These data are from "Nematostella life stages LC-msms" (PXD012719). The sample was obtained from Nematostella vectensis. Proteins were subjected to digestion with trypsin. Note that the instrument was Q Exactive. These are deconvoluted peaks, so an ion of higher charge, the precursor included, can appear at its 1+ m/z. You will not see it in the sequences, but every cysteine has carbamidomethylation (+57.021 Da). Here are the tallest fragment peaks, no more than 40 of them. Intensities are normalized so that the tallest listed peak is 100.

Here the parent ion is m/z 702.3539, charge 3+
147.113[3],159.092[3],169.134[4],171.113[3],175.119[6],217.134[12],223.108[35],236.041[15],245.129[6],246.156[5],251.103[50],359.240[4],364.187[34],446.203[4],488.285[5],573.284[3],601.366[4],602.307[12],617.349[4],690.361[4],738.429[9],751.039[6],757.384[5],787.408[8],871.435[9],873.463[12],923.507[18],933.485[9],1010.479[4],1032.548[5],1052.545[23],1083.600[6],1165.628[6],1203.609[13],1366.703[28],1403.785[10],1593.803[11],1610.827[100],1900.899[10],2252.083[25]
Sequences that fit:
1) SYLMPFSNLEGQHLELAR - very strong, 99%
Chemical formula: C94H145N25O28S
Calculated mass: 2104.0412 Da
Explained intensity: 70%
Cleavages seen: 14 of 17
Organism: Nematostella vectensis
Measured neutral mass: 2104.040 Da
Ion assignments: 175.12 (y1), 246.16 (y2), 359.24 (y3), 488.29 (y4), 601.37 (y5), 738.43 (y6), 923.51 (y8), 1052.55 (y9), 1165.63 (y10), 1366.70 (y12), 757.38 (y13 2+), 1610.83 (y14), 871.44 (y15 2+), 251.10 (b2), 364.19 (b3), 1593.80 (y14-NH3), 223.11 (a2), 217.13 (PF-CO internal), 245.13 (PF internal), 446.20 (PFSN internal)